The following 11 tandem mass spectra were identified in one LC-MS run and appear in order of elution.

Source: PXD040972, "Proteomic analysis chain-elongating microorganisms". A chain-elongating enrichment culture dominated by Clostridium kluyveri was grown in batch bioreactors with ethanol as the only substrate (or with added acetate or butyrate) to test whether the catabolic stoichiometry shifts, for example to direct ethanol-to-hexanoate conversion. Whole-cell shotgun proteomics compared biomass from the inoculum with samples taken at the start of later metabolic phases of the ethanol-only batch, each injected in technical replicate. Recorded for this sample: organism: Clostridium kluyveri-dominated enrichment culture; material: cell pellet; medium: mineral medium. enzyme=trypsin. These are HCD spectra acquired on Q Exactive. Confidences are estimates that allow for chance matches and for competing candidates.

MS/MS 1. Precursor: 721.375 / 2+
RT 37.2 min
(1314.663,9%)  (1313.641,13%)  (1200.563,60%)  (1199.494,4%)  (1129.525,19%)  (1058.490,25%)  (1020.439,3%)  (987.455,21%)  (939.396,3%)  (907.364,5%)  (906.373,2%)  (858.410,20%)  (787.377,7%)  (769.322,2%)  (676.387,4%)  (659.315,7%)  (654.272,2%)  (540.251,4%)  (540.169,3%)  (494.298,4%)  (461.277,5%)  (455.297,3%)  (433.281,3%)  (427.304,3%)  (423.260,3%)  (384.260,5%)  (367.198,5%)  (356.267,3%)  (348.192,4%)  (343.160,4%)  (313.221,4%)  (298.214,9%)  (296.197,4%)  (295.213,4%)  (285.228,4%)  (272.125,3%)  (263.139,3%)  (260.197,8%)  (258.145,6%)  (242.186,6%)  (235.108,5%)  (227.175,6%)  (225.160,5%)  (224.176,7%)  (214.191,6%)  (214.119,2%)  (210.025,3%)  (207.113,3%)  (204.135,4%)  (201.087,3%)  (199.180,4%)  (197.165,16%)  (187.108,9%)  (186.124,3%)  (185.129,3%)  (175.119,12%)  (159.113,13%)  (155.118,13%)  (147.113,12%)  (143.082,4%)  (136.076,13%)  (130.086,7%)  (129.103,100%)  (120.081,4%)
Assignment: KIAAAEAQSSFYR
Match confidence: confident, 99%
Order taken from the database: S9-Y12
Ions assigned: imm(F) 120.081; imm(Y) 136.076; internal-AA 143.082; y1 175.119; internal-IA 185.129; internal-AE 201.087; internal-SF-28 207.113; internal-AAA 214.119; a2 214.191; b2-18 224.176; b2-17 225.160; internal-SF 235.108; b2 242.186; internal-AAE 272.125; a3 285.228; b3-18 295.213; b3-17 296.197; b3 313.221; internal-AAAE 343.160; a4 356.267; b4 384.260; a5 427.304; b5 455.297; y5 659.315; y6 787.377; y7 858.410; y8 987.455; y9 1058.490; y10 1129.525; y11 1200.563; y12 1313.641

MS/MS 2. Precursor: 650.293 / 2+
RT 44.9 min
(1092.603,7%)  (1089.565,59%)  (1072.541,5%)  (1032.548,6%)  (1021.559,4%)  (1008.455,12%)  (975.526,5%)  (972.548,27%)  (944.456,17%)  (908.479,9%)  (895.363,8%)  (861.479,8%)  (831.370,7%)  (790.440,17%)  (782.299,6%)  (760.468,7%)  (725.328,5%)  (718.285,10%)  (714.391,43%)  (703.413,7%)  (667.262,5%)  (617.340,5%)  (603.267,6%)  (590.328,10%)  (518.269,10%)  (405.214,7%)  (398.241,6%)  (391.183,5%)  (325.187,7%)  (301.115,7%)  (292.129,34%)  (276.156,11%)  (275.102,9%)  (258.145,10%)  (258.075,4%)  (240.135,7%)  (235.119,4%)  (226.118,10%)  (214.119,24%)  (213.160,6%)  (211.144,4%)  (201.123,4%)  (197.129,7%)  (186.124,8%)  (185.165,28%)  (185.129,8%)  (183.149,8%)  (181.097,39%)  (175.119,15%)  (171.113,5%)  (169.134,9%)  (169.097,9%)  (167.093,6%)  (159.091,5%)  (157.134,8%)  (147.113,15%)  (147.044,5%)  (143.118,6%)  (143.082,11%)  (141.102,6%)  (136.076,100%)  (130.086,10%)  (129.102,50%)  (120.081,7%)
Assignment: YQLIDM[+15.9949]EDEK
Match confidence: confident, 99%
Order taken from the database: Y1-Q2, I4-D5, M6-E7
Ions assigned: y1-18 129.102; y1-17 130.086; imm(Y) 136.076; y1 147.113; y2-18 258.145; b2-17 275.102; y2 276.156; b2 292.129; y3 391.183; b3 405.214; y5-64 603.267; y5 667.262; y6-64 718.285; y7-64 831.370; y8-64 944.456; y8 1008.455

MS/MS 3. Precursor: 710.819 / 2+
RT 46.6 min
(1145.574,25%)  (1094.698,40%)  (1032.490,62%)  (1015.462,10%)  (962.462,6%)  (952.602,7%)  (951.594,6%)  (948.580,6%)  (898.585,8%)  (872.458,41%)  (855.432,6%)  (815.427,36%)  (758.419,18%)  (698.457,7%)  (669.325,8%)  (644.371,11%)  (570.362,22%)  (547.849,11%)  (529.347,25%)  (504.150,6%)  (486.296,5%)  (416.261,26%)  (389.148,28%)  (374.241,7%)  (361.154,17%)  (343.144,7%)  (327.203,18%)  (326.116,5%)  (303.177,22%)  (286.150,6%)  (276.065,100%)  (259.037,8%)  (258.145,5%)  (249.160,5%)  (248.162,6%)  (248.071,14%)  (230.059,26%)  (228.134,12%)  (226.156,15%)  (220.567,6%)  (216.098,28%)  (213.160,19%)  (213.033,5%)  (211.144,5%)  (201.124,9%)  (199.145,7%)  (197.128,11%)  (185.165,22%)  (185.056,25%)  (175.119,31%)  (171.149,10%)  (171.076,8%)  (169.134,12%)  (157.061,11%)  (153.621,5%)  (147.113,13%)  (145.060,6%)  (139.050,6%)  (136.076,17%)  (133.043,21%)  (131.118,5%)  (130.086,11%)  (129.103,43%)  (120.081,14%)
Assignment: C[+57.0215]DIC[+57.0215]NNDIIQR
Match confidence: confident, 99%
Order taken from the database: C1-D2
Ions assigned: a1 133.043; y1 175.119; a2 248.071; b2 276.065; y2-17 286.150; y2 303.177; a3 361.154; b3 389.148; y3 416.261; internal-C[+57.0215]NND 504.150; y4 529.347; y5 644.371; y6 758.419; y7-17 855.432; y7 872.458; y8-17 1015.462; y8 1032.490; y9 1145.574

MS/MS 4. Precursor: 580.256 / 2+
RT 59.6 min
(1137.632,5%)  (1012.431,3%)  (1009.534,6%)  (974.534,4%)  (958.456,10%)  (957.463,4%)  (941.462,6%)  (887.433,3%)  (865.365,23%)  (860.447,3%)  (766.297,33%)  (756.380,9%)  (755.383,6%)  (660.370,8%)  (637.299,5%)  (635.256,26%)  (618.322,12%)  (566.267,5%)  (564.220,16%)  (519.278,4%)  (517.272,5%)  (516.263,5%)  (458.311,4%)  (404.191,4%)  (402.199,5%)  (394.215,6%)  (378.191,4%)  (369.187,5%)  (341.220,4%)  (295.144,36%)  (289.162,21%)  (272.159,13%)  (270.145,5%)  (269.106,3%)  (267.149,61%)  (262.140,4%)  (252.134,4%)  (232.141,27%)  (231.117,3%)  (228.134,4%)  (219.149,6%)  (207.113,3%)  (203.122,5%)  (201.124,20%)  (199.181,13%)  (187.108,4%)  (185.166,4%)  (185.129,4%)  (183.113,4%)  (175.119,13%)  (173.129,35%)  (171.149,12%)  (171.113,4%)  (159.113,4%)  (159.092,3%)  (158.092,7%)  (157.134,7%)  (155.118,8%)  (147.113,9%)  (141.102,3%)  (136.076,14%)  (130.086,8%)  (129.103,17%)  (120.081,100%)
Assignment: FFVMAGC[+57.0215]DGR
Match confidence: confident, 99%
Order taken from the database: G6-D8
Ions assigned: imm(F) 120.081; y1-17 158.092; y1 175.119; internal-VM-28 203.122; internal-VM 231.117; y2 232.141; a2 267.149; b2 295.144; b3 394.215; y5 564.220; y6 635.256; y7 766.297; y8 865.365; y9 1012.431

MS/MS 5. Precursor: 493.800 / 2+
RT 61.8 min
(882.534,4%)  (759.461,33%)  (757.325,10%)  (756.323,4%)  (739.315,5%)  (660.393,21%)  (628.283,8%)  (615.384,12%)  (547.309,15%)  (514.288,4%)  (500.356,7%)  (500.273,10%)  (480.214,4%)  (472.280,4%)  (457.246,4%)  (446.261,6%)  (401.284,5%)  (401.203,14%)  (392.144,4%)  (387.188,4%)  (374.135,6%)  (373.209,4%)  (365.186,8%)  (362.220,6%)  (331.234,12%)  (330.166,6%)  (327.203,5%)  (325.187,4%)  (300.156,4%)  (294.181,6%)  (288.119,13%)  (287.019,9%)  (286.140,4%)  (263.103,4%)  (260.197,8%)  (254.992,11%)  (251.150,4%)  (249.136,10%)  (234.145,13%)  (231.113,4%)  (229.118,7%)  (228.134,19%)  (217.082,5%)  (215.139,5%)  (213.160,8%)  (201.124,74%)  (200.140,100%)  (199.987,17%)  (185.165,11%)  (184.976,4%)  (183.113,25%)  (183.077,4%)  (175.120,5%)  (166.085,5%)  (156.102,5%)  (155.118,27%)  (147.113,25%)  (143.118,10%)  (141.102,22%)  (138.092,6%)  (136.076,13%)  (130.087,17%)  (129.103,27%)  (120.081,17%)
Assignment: NIVLTDALK
Match confidence: confident, 99%
Order taken from the database: N1-I2
Ions assigned: y1-18 129.103; y1-17 130.087; y1 147.113; a2 200.140; b2 228.134; y2 260.197; internal-TDA 288.119; internal-DAL 300.156; b3 327.203; internal-LTD 330.166; y3 331.234; internal-LTDA 401.203; y4 446.261; y5 547.309; y6 660.393; y7 759.461

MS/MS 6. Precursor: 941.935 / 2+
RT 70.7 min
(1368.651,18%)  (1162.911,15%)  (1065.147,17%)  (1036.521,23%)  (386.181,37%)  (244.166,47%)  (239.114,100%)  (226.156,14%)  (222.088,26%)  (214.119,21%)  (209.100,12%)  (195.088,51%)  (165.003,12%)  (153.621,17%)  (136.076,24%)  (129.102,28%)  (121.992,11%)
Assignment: THFEDGGTFDQIYQPK
Match confidence: probable, 90%
Order taken from the database: T1-H2, D5-Q14, P15-K16
Ions assigned: y1-18 129.102; imm(Y) 136.076; y2-18 226.156; b2 239.114; y2 244.166; b3 386.181; y12 1368.651

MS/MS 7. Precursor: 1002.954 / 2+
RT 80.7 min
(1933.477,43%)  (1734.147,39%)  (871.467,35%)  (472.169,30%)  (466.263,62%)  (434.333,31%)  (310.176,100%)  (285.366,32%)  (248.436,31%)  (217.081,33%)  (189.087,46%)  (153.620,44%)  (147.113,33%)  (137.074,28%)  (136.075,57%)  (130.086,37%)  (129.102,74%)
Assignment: DTSDATDNAKDYIEGVYK
Match confidence: probable, 90%
Order taken from the database: D1-T2, S3-D11, Y12-E14, G15-V16
Ions assigned: y1-18 129.102; y1-17 130.086; imm(Y) 136.075; y1 147.113; a2 189.087; b2 217.081; y2 310.176; y4 466.263; b5-18 472.169; y7 871.467

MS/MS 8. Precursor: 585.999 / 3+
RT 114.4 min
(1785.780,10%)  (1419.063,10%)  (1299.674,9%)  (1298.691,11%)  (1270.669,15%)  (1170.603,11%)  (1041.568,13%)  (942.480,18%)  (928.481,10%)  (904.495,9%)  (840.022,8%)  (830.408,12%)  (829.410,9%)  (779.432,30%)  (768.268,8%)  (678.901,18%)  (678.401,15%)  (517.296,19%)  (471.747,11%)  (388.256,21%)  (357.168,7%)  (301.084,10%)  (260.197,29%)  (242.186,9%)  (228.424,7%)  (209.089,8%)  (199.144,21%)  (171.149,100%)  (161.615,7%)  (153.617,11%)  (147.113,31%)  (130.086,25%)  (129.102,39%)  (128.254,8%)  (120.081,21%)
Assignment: VVSDDRIIEIVEGALK
Match confidence: probable, 90%
Order taken from the database: S3-D4, D5-V11, G13-A14
Ions assigned: y1-18 129.102; y1-17 130.086; y1 147.113; a2 171.149; b2 199.144; y2-18 242.186; y2 260.197; y4 388.256; y5 517.296; y12^2 678.401; y12^2 13C 678.901; y14^2 779.432

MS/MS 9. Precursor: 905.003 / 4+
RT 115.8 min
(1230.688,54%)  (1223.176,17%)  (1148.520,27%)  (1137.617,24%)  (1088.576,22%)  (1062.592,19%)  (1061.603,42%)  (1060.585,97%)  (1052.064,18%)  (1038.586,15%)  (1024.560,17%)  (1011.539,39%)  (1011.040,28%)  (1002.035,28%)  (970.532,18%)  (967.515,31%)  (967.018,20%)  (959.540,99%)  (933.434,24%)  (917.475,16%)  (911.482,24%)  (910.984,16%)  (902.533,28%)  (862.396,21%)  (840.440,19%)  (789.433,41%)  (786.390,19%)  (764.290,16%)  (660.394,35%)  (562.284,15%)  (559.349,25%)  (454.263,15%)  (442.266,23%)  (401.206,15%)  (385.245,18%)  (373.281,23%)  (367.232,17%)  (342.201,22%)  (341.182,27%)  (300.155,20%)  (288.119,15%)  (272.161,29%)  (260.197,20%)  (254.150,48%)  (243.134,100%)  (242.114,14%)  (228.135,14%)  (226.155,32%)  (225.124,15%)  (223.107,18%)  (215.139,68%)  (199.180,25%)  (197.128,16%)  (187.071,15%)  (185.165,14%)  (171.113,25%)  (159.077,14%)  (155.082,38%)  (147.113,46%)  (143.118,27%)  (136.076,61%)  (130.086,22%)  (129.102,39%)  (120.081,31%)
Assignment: ELVPDKIDEGIRPVC[+57.0215]VISPGVLGITGIETGEIIK
Match confidence: probable, 90%
Order taken from the database: E1-L2, P4-V16, P19-V21, G23-I24, G30-E31
Ions assigned: y1-18 129.102; y1-17 130.086; internal-GI-28 143.118; y1 147.113; internal-PG 155.082; internal-TG 159.077; internal-GI 171.113; internal-EG 187.071; internal-VP 197.128; a2 215.139; b2-18 225.124; internal-SPG 242.114; b2 243.134; internal-PGV 254.150; y2 260.197; internal-GIT 272.161; internal-ETG 288.119; internal-EGI 300.155; internal-PDK 341.182; b3 342.201; internal-PGVL 367.232; y3 373.281; internal-LGIT 385.245; internal-TGIE 401.206; internal-PDKI 454.263; y5 559.349; y6 660.394; y7 789.433; y8 902.533; b16^2 910.984; b16^2 13C 911.482; y9 959.540; b17^2 967.515; b18-18^2 1002.035; b18^2 1011.040; b18^2 13C 1011.539; y10 1060.585; b21^2 1137.617; y12 1230.688

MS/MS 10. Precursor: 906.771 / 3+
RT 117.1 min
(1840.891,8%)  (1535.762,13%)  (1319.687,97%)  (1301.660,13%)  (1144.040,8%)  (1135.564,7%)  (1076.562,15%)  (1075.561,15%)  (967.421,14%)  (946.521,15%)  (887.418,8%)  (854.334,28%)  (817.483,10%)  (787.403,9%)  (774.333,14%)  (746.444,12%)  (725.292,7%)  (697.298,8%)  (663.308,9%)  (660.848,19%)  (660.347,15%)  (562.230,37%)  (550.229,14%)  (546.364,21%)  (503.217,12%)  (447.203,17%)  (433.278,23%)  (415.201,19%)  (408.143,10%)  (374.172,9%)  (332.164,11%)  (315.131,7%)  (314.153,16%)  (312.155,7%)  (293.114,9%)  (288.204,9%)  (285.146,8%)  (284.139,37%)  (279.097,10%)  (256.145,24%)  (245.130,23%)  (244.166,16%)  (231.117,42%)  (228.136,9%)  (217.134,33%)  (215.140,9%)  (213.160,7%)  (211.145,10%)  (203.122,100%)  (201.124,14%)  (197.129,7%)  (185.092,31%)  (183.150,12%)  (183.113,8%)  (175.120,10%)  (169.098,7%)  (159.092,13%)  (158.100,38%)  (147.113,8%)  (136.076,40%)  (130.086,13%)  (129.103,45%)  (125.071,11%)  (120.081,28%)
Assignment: MVTTPWYDYEIPFEEAAEIGTKK
Match confidence: probable, 90%
Order taken from the database: M1-V2, T4-I11, P12-F13, A17-E18, G20-K22
Ions assigned: imm(F) 120.081; y1-18 129.103; y1-17 130.086; imm(Y) 136.076; y1 147.113; imm(W) 159.092; internal-VT-18 183.113; internal-IP-28 183.150; internal-VT 201.124; a2 203.122; internal-IP 211.145; internal-PF-28 217.134; b2 231.117; internal-PF 245.130; internal-PW-28 256.145; internal-YD 279.097; internal-PW 284.139; internal-YE 293.114; b3-18 314.153; b3 332.164; internal-PFE 374.172; internal-DYE 408.143; b4-18 415.201; y4 433.278; internal-PWY 447.203; internal-PFEE 503.217; y5 546.364; internal-PWYD 562.230; y12^2 660.347; y12^2 13C 660.848; internal-PWYDY 725.292; y7 746.444; y8 817.483; internal-PWYDYE 854.334; y9 946.521; y10 1075.561; y10 13C 1076.562; y12 1319.687

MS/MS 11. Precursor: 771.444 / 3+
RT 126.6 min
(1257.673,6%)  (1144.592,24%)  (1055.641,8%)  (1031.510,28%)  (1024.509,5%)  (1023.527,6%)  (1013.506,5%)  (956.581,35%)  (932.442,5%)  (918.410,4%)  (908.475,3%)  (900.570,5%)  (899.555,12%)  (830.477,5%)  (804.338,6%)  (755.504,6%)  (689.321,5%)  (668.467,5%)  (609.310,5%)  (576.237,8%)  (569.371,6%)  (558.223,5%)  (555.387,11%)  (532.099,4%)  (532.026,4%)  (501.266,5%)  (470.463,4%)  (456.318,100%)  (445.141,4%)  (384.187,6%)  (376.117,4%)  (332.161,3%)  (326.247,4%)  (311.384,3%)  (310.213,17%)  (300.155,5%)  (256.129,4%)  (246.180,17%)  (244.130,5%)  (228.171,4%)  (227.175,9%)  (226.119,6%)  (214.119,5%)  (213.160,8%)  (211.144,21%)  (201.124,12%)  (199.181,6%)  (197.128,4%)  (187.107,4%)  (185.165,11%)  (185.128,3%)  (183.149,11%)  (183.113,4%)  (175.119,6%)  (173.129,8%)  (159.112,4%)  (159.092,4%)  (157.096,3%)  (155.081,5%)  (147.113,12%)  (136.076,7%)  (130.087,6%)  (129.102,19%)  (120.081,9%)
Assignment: LSMEDIDKVILVGGSSLVPLVK
Match confidence: confident, 99%
Order taken from the database: L1-S2, E4-D5, G14-S15, P19-L20
Ions assigned: y1-18 129.102; y1-17 130.087; y1 147.113; internal-VG 157.096; a2 173.129; b2-18 183.113; internal-PL-28 183.149; internal-VI-28 185.165; internal-VP 197.128; internal-IL-28 199.181; b2 201.124; internal-PL 211.144; internal-VI 213.160; internal-VGG 214.119; internal-IL 227.175; y2-18 228.171; internal-DK 244.130; y2 246.180; internal-LVP 310.213; internal-VIL 326.247; b3 332.161; internal-MED 376.117; y4 456.318; y5 555.387; b5-18 558.223; b5 576.237; y6 668.467; b6 689.321; y7 755.504; b7 804.338; y9 899.555; b8 932.442; y10 956.581; b9-18 1013.506; b9 1031.510; y11 1055.641; b10 1144.592; b11 1257.673